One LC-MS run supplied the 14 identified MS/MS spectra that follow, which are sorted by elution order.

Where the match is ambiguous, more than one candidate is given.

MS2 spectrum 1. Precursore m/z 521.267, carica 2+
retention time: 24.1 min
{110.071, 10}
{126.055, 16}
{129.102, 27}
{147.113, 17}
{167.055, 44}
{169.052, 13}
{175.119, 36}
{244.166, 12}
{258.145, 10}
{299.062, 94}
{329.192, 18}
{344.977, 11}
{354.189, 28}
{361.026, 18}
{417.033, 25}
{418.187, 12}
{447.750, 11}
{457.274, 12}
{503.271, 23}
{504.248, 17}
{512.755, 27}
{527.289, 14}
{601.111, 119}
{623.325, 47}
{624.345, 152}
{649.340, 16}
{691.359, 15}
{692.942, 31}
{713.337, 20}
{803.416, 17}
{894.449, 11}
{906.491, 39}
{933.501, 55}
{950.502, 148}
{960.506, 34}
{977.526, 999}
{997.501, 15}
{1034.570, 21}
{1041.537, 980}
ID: M[+15.9949]NRPPTPGR
Assignment confidence: very likely
Intensity explained: 11%
Protein: Uncharacterized protein (g.26822, A0A1B6FZ66)
Order not shown by the fragments: N2-R3, P5-T6, P7-G8
Peak assignments:
624.345 → y(6)
175.119 → y(1)
354.189 → b(3)-CH4SO
512.755 → precursor-NH3^2
713.337 → b(6)
329.192 → y(3)
803.416 → b(8)-CH4SO
649.340 → b(6)-CH4SO
527.289 → y(5)
418.187 → b(3)
447.750 → y(8)^2

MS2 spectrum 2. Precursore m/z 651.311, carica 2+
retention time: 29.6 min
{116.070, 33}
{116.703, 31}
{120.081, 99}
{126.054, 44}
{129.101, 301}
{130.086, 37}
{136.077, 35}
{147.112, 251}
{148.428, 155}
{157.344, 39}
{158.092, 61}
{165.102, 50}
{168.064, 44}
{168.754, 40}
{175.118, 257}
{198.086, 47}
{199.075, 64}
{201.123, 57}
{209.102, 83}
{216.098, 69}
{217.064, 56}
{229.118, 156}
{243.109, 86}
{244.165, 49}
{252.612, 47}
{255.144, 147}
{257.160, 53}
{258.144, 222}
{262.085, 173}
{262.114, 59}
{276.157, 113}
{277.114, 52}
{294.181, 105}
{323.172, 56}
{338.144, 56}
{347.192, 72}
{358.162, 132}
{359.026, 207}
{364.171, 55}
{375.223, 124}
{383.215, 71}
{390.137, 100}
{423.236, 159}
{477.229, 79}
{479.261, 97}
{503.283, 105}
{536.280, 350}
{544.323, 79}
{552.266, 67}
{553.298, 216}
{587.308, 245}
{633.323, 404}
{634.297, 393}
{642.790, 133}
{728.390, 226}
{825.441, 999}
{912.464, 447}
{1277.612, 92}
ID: M[+15.9949]NQSPPQGVAEK
Assignment confidence: near certain
Intensity explained: 42%
Protein: Serine/threonine-protein kinase ULK3 (g.13142, A0A1B6G9K0)
Order not shown by the fragments: M1-N2, P6-Q7, G8-V9
Peak assignments:
825.441 → y(8)
912.464 → y(9)
129.101 → y(1)-H2O
147.112 → y(1)
728.390 → y(7)
258.144 → y(2)-H2O
262.085 → b(2)
642.790 → precursor-NH3^2
276.157 → y(2)
503.283 → y(5)
390.137 → b(3)
479.261 → int. PPQGV
347.192 → y(3)
323.172 → int. PPQ
198.086 → b(2)-CH4SO
130.086 → y(1)-NH3

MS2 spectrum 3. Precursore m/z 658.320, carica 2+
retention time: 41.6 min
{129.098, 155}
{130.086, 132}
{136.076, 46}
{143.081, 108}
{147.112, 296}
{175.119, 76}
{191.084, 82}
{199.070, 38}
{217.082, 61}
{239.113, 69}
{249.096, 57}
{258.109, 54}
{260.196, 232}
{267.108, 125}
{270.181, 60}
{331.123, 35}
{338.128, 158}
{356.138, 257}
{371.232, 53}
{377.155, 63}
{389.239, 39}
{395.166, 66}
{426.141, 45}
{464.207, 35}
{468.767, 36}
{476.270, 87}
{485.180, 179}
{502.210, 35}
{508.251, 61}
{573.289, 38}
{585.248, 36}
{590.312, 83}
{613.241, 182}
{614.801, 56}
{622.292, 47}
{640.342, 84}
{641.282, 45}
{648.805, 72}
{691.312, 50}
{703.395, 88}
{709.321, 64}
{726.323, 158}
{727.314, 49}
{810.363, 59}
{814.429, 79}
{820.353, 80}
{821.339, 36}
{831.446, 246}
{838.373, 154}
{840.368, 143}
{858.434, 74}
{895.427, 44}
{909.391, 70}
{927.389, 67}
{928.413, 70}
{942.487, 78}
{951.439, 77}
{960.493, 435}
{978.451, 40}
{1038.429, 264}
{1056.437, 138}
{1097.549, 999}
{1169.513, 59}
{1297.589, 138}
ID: SMHEQLNSEIK
Assignment confidence: near certain
Intensity explained: 75%
Protein: Cilia- and flagella-associated protein 157 (g.14598, A0A1B6G5B9)
Order not shown by the fragments: none
Peak assignments:
1097.549 → y(9)
960.493 → y(8)
147.112 → y(1)
1038.429 → b(9)-H2O
356.138 → b(3)
831.446 → y(7)
260.196 → y(2)
613.241 → b(5)
485.180 → b(4)
726.323 → b(6)
338.128 → b(3)-H2O
840.368 → b(7)
1056.437 → b(9)
130.086 → y(1)-NH3
267.108 → int. HE
703.395 → y(6)
476.270 → y(4)
590.312 → y(5)
191.084 → a(2)
814.429 → y(7)-NH3
942.487 → y(8)-H2O
909.391 → b(8)-H2O
239.113 → int. HE-CO
927.389 → b(8)
395.166 → int. HEQ
377.155 → int. HEQ-H2O
508.251 → int. HEQL
217.082 → int. SE
1169.513 → b(10)
249.096 → int. HE-H2O
614.801 → y(10)^2
258.109 → int. EQ
371.232 → y(3)-H2O
389.239 → y(3)
199.070 → int. SE-H2O
573.289 → y(5)-NH3
331.123 → int. NSE
464.207 → b(8)^2

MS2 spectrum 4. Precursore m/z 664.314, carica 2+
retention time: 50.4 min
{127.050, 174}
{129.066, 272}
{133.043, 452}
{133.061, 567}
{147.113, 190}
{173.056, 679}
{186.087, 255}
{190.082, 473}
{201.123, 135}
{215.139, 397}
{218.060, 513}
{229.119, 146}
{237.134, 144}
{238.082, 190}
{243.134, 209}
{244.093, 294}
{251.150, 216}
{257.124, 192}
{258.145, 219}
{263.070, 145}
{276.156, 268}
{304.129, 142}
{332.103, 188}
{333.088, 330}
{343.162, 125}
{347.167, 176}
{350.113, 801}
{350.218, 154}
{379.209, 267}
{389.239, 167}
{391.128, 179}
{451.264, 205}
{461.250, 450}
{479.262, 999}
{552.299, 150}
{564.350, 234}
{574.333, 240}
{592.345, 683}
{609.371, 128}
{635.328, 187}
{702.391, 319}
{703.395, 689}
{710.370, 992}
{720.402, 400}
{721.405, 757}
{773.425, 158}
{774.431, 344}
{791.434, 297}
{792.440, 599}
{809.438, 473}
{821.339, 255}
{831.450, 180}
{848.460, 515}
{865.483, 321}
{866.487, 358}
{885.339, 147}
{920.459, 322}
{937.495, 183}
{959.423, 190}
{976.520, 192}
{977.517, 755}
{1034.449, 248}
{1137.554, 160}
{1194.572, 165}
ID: GADM[+15.9949]QVGTYIEK
Assignment confidence: near certain
Intensity explained: 18%
Order not shown by the fragments: G1-A2, G7-T8
Peak assignments:
710.370 → y(6)
809.438 → y(7)
791.434 → y(7)-H2O
244.093 → b(3)
129.066 → b(2)
276.156 → y(2)
258.145 → y(2)-H2O
147.113 → y(1)
937.495 → y(8)
391.128 → b(4)
389.239 → y(3)
552.299 → y(4)

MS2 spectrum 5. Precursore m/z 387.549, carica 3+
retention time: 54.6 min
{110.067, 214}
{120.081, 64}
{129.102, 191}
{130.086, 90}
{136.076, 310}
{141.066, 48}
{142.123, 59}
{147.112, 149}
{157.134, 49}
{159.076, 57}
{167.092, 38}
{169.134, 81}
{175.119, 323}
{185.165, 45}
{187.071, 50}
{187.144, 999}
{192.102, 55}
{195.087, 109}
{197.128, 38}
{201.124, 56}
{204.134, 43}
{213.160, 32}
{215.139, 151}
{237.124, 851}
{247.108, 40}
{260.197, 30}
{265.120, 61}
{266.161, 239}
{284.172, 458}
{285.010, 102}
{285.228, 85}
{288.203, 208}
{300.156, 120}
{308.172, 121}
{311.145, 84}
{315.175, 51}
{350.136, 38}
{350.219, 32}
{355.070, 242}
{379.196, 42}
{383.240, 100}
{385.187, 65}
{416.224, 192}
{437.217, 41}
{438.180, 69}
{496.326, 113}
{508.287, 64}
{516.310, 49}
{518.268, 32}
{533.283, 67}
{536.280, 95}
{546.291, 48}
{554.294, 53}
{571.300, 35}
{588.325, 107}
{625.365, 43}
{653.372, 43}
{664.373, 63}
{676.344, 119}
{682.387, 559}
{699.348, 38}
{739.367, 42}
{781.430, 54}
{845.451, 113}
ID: TLTYGELVHK
Assignment confidence: near certain
Intensity explained: 60%
Order not shown by the fragments: T1-L2
Peak assignments:
187.144 → a(2)
237.124 → int. TY-CO
682.387 → y(6)
284.172 → y(2)
136.076 → imm(Y)
266.161 → y(2)-H2O
129.102 → y(1)-H2O
215.139 → b(2)
147.112 → y(1)
300.156 → int. GEL
845.451 → y(7)
496.326 → y(4)
383.240 → y(3)
130.086 → y(1)-NH3
664.373 → y(6)-H2O
265.120 → int. TY
159.076 → int. GE-CO
187.071 → int. GE
185.165 → int. LV-CO
625.365 → y(5)
247.108 → int. TY-H2O
197.128 → b(2)-H2O
350.136 → int. YGE
213.160 → int. LV
350.219 → int. LVH

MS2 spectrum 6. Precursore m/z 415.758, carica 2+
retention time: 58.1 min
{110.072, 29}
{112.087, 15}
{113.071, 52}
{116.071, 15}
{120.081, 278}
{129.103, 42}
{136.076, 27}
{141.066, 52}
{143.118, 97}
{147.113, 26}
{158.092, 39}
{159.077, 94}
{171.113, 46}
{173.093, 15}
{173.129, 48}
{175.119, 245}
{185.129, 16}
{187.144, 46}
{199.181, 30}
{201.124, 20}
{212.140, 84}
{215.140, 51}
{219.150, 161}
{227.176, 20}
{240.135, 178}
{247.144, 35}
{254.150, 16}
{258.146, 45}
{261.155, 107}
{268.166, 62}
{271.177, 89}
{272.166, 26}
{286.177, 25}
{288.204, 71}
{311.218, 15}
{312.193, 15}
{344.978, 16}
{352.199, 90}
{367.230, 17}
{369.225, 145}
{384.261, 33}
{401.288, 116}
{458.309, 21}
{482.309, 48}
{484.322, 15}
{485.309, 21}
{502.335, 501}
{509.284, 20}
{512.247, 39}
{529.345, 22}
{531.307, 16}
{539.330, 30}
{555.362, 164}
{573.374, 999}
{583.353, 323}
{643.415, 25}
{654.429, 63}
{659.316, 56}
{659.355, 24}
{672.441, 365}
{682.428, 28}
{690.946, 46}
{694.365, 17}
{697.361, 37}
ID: GTVATLLR
Assignment confidence: near certain
Intensity explained: 64%
Protein: Mitochondrial carnitine/acylcarnitine carrier protein (g.26507, A0A1B6GQQ0)
Order not shown by the fragments: G1-T2
Peak assignments:
573.374 → y(5)
502.335 → y(4)
672.441 → y(6)
175.119 → y(1)
240.135 → b(3)-H2O
555.362 → y(5)-H2O
401.288 → y(3)
143.118 → int. VA-CO
159.077 → b(2)
271.177 → y(2)-NH3
288.204 → y(2)
654.429 → y(6)-H2O
268.166 → int. ATL-H2O
141.066 → b(2)-H2O
215.140 → int. TL
173.129 → int. TV-CO
187.144 → int. TL-CO
171.113 → int. VA
258.146 → b(3)
158.092 → y(1)-NH3
384.261 → y(3)-NH3
199.181 → int. LL-CO
286.177 → int. ATL
485.309 → y(4)-NH3
201.124 → int. TV
227.176 → int. LL
173.093 → int. AT
484.322 → y(4)-H2O
112.087 → imm(R-NH3)
Looks chimeric with: FVTLPPR (2+), giving b(2) 247.144, y(3) 369.225, y(4) 482.309, y(5) 583.353, y(6) 682.428

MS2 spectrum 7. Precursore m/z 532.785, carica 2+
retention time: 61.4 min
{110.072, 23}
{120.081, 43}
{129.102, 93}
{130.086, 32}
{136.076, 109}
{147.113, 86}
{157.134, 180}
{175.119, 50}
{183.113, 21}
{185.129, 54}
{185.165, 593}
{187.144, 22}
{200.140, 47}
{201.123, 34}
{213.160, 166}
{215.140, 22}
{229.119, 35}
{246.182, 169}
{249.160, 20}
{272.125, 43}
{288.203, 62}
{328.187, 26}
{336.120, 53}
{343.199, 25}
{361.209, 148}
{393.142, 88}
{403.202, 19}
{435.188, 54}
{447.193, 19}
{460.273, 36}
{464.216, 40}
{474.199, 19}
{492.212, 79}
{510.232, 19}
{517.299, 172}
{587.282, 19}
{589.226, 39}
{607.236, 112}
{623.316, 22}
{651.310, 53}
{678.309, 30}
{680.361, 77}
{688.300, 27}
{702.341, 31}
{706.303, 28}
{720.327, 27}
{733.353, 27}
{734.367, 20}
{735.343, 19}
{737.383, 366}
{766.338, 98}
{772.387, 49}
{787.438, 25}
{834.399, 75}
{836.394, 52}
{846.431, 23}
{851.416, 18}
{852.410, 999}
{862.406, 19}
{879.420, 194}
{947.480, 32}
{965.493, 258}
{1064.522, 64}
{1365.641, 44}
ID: VLDGYGVDVK
Assignment confidence: near certain
Intensity explained: 68%
Protein: Vitellinogen open beta-sheet domain-containing protein (g.43805, A0A1B6FCQ2)
Order not shown by the fragments: none
Peak assignments:
852.410 → y(8)
185.165 → a(2)
737.383 → y(7)
965.493 → y(9)
517.299 → y(5)
246.182 → y(2)
213.160 → b(2)
361.209 → y(3)
136.076 → imm(Y)
129.102 → y(1)-H2O
393.142 → int. DGYG
147.113 → y(1)
680.361 → y(6)
834.399 → y(8)-H2O
435.188 → int. YGVD
336.120 → int. DGY
272.125 → int. GVD
460.273 → y(4)
229.119 → int. LD
201.123 → int. LD-CO
947.480 → y(9)-H2O
130.086 → y(1)-NH3
328.187 → b(3)
343.199 → y(3)-H2O
587.282 → b(6)-H2O

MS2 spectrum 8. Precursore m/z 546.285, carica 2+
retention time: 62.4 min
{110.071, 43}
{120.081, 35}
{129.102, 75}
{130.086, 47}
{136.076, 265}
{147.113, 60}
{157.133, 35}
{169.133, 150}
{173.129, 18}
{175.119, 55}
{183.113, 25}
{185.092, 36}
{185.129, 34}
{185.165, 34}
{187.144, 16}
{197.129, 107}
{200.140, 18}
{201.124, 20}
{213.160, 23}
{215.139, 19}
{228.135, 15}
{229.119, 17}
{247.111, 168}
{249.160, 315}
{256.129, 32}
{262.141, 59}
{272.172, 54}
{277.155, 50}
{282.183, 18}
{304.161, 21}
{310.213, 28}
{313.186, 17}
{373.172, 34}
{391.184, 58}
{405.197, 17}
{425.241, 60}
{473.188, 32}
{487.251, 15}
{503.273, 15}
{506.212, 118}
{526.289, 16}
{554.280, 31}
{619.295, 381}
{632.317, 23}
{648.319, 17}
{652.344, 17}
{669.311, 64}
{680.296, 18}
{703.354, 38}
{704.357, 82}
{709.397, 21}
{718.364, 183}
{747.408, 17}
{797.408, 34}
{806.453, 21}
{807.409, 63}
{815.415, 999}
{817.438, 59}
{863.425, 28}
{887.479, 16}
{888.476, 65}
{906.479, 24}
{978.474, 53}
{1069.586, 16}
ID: IYPVLDEDK
Assignment confidence: near certain
Intensity explained: 73%
Protein: Uncharacterized protein (g.24524, A0A1B6FXI1)
Order not shown by the fragments: none
Peak assignments:
815.415 → y(7)
619.295 → y(5)
249.160 → a(2)
136.076 → imm(Y)
718.364 → y(6)
169.133 → int. PV-CO
506.212 → y(4)
197.129 → int. PV
129.102 → y(1)-H2O
669.311 → int. PVLDED
147.113 → y(1)
425.241 → int. PVLD
262.141 → y(2)
391.184 → y(3)
978.474 → y(8)
277.155 → b(2)
130.086 → y(1)-NH3
373.172 → y(3)-H2O
185.165 → int. VL-CO
797.408 → y(7)-H2O
473.188 → int. LDED
554.280 → int. PVLDE
310.213 → int. PVL
213.160 → int. VL
201.124 → int. LD-CO
229.119 → int. LD

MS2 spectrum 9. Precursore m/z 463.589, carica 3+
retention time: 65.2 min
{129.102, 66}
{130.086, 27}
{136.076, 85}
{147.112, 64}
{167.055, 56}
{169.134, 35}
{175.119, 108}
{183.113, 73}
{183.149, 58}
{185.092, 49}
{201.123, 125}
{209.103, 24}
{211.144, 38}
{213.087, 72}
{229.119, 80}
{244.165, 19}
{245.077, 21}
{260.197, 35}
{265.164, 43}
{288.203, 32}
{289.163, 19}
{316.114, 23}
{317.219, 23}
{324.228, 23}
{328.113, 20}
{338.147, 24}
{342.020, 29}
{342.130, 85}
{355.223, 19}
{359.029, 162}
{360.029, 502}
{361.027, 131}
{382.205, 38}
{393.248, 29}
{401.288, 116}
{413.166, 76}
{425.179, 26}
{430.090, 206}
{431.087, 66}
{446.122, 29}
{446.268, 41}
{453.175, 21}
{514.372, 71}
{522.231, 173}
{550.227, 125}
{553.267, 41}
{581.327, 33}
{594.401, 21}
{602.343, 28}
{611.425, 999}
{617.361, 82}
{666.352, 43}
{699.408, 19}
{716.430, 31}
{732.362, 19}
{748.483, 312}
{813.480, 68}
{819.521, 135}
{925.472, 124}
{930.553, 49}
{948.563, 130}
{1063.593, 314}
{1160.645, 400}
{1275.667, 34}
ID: IDPDEAHPILLR
Assignment confidence: near certain
Intensity explained: 59%
Protein: Uncharacterized protein (g.18062, A0A1B6FCF1)
Order not shown by the fragments: none
Peak assignments:
611.425 → y(5)
1160.645 → y(10)
1063.593 → y(9)
748.483 → y(6)
819.521 → y(7)
948.563 → y(8)
201.123 → a(2)
550.227 → int. PDEAH
401.288 → y(3)
175.119 → y(1)
342.130 → int. PDE
229.119 → b(2)
413.166 → int. PDEA
213.087 → int. DP
514.372 → y(4)
183.149 → int. PI-CO
930.553 → y(8)-H2O
185.092 → int. DP-CO
211.144 → int. PI
1275.667 → y(11)
288.203 → y(2)
338.147 → int. EAH
209.103 → int. AH
324.228 → int. PIL
316.114 → int. DEA
594.401 → y(5)-NH3
453.175 → int. DEAH
245.077 → int. DE
328.113 → int. DPD

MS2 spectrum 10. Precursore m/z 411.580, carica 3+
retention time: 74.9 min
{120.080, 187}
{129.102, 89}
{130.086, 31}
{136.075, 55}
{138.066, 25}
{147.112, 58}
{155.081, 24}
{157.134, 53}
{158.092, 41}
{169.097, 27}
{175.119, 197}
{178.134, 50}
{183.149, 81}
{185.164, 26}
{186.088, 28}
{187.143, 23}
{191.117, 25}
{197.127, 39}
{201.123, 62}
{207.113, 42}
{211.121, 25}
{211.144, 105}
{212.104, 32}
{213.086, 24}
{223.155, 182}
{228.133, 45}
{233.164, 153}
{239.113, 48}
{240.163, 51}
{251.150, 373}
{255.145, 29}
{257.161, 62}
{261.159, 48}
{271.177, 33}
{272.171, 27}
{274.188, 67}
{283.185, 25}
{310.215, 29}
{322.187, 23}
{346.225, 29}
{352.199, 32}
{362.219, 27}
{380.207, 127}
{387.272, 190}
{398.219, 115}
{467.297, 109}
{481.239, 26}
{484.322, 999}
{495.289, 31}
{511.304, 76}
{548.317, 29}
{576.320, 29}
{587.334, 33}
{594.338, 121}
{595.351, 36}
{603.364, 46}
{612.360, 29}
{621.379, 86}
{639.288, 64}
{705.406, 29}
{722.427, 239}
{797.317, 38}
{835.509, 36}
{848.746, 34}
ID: HLFITHPLVR
Assignment confidence: near certain
Intensity explained: 72%
Protein: Dynein heavy chain tail domain-containing protein (g.7483, A0A1B6F4I7)
Order not shown by the fragments: H1-L2
Peak assignments:
484.322 → y(4)
251.150 → b(2)
722.427 → y(6)
175.119 → y(1)
387.272 → y(3)
120.080 → imm(F)
223.155 → a(2)
233.164 → int. LF-CO
380.207 → b(3)-H2O
594.338 → b(5)-H2O
398.219 → b(3)
467.297 → y(4)-NH3
211.144 → int. PL
621.379 → y(5)
183.149 → int. PL-CO
511.304 → b(4)
274.188 → y(2)
257.161 → y(2)-NH3
239.113 → int. TH
261.159 → int. LF
158.092 → y(1)-NH3
835.509 → y(7)
352.199 → int. ITH
705.406 → y(6)-NH3
211.121 → int. TH-CO

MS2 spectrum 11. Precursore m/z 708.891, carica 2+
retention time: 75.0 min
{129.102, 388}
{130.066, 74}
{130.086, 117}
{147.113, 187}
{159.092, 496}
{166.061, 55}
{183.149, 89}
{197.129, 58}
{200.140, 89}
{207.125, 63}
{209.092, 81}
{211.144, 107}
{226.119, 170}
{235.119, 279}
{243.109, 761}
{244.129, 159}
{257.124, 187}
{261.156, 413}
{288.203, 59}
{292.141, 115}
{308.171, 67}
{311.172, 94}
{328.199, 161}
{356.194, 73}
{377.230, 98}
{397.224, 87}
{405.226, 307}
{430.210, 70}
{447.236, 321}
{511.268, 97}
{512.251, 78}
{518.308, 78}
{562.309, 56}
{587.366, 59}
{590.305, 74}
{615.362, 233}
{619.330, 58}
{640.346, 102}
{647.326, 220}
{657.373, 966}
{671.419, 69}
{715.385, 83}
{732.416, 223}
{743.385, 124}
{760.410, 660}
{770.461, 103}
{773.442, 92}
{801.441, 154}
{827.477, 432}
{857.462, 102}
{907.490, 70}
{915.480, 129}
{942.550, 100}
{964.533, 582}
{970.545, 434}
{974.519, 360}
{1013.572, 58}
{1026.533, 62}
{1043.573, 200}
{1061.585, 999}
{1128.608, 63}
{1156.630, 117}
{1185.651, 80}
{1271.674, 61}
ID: GANLPHGLPLWNK
Assignment confidence: near certain
Intensity explained: 79%
Order not shown by the fragments: G1-N3
Peak assignments:
1061.585 → y(9)
657.373 → y(5)
243.109 → b(3)
760.410 → b(8)
964.533 → y(8)
159.092 → imm(W)
970.545 → b(10)
827.477 → y(7)
261.156 → y(2)
129.102 → y(1)-H2O
447.236 → y(3)
405.226 → int. LPHG
235.119 → int. PH
615.362 → int. PHGLPL
732.416 → a(8)
647.326 → b(7)
147.113 → y(1)
328.199 → a(4)
244.129 → y(2)-NH3
743.385 → b(8)-NH3
130.086 → y(1)-NH3
1156.630 → b(11)
292.141 → int. PHG
211.144 → int. LP
770.461 → y(6)
857.462 → b(9)
640.346 → y(5)-NH3
942.550 → a(10)
511.268 → int. PLWN
183.149 → int. LP-CO
397.224 → int. PLW
590.305 → b(6)
356.194 → b(4)
430.210 → y(3)-NH3
308.171 → int. HGL
207.125 → int. PH-CO
619.330 → a(7)
562.309 → a(6)

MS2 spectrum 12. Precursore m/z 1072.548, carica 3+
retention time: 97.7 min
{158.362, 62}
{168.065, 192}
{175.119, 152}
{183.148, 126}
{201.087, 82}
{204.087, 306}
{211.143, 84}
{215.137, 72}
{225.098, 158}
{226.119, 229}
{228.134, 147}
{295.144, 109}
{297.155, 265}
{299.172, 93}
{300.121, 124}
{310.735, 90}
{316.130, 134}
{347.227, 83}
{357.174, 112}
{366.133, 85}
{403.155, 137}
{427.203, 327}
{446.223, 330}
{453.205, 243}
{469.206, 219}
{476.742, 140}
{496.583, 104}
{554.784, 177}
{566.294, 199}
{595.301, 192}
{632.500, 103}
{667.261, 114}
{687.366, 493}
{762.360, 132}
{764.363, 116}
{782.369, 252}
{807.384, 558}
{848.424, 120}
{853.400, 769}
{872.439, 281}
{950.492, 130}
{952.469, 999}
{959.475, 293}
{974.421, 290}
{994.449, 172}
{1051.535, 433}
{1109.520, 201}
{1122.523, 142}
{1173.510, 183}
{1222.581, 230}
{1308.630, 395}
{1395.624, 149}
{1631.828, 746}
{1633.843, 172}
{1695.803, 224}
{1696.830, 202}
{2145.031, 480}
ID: HSVELSEAVVGAEVLPQALLDM[+15.9949]SHPDQTVK
Assignment confidence: very likely
Intensity explained: 60%
Protein: Sperm-associated antigen 6 (g.19714, A0A1B6F7E2)
Order not shown by the fragments: H1-S2, V3-E4, S6-E7, A12-E13, V14-L15, P16-L20, D21-H24, P25-Q27, T28-K30
Peak assignments:
952.469 → b(9)
853.400 → b(8)
1631.828 → y(15)-CH4SO
807.384 → y(7)-NH3
687.366 → y(6)
1051.535 → b(10)
1308.630 → b(13)
427.203 → b(8)^2
297.155 → int. PQA
782.369 → b(7)
453.205 → b(4)
226.119 → int. PQ
1695.803 → y(15)
1109.520 → y(10)-CH4SO
566.294 → b(5)
1173.510 → y(10)
554.784 → b(11)^2
225.098 → b(2)
228.134 → int. VGA
476.742 → b(9)^2
183.148 → int. LP-CO
848.424 → y(15)^2
764.363 → b(7)-H2O
357.174 → int. VGAE
211.143 → int. LP
347.227 → y(3)
201.087 → int. EA

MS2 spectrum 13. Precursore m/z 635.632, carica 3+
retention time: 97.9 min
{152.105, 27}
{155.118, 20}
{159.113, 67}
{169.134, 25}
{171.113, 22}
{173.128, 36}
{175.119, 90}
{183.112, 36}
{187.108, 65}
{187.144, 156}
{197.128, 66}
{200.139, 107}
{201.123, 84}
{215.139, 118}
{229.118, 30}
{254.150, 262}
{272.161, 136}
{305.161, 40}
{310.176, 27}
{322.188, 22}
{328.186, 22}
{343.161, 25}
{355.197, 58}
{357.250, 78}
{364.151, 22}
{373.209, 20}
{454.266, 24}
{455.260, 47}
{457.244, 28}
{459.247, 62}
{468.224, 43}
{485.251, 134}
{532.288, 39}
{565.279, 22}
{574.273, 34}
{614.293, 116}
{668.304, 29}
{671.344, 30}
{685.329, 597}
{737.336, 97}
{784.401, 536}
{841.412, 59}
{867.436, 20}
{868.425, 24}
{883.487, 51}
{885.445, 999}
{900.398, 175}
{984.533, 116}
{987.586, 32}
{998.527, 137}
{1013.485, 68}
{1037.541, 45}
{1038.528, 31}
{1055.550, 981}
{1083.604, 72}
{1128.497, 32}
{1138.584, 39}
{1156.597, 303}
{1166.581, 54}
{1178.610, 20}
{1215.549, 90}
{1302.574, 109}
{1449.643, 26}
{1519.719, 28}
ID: NIDIFSSDIYYDFHR
Assignment confidence: very likely
Intensity explained: 13%
Protein: Peptidase M13 N-terminal domain-containing protein (g.31834, A0A1B6GFT8)
Order not shown by the fragments: N1-D3, S7-D8, F13-H14
Peak assignments:
900.398 → y(6)
1302.574 → y(10)
200.139 → a(2)
737.336 → y(5)
1215.549 → y(9)
175.119 → y(1)
1013.485 → y(7)
459.247 → y(3)
574.273 → y(4)
1449.643 → y(11)
343.161 → b(3)
Looks chimeric with: SVVTVIDVFYK (2+), giving b(2) 187.108, y(2) 310.176, y(3) 457.244, y(5) 671.344, y(7) 883.487, y(8) 984.533, y(9) 1083.604

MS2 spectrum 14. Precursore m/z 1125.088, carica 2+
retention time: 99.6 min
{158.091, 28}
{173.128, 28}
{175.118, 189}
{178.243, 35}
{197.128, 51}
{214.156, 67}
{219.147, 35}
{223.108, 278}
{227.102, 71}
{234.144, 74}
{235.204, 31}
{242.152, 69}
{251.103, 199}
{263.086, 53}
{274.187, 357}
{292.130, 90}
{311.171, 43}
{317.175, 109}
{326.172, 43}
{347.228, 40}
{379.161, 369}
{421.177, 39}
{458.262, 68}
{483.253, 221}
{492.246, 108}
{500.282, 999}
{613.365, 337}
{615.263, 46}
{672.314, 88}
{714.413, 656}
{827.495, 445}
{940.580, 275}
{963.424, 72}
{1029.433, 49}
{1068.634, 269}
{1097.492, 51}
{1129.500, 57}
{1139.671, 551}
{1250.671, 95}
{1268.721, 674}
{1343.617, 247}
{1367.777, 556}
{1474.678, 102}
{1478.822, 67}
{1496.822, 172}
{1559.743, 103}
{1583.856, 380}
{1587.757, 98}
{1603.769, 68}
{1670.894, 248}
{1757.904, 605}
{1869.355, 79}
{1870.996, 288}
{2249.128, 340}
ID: SYQISSSEVEAQLITLPEVR
Assignment confidence: near certain
Intensity explained: 80%
Order not shown by the fragments: S1-Y2, P17-E18
Peak assignments:
500.282 → y(4)
1268.721 → y(11)
714.413 → y(6)
1757.904 → y(16)
1367.777 → y(12)
1139.671 → y(10)
827.495 → y(7)
1583.856 → y(14)
379.161 → b(3)
274.187 → y(2)
613.365 → y(5)
1870.996 → y(17)
223.108 → a(2)
940.580 → y(8)
1068.634 → y(9)
1670.894 → y(15)
483.253 → y(4)-NH3
251.103 → b(2)
175.118 → y(1)
1496.822 → y(13)
492.246 → b(4)
292.130 → int. YQ
963.424 → b(9)-H2O
227.102 → int. PE
1478.822 → y(13)-H2O
326.172 → int. PEV
158.091 → y(1)-NH3

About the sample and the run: Sample conditions: organism: Cuerna striata; material: spermatostyles (pooled from several males); extract: SDS-PAGE gel slice, in-gel tryptic digest; fraction: gel slice 2. Proteins were subjected to digestion with trypsin. These spectra were measured on Orbitrap Fusion Lumos.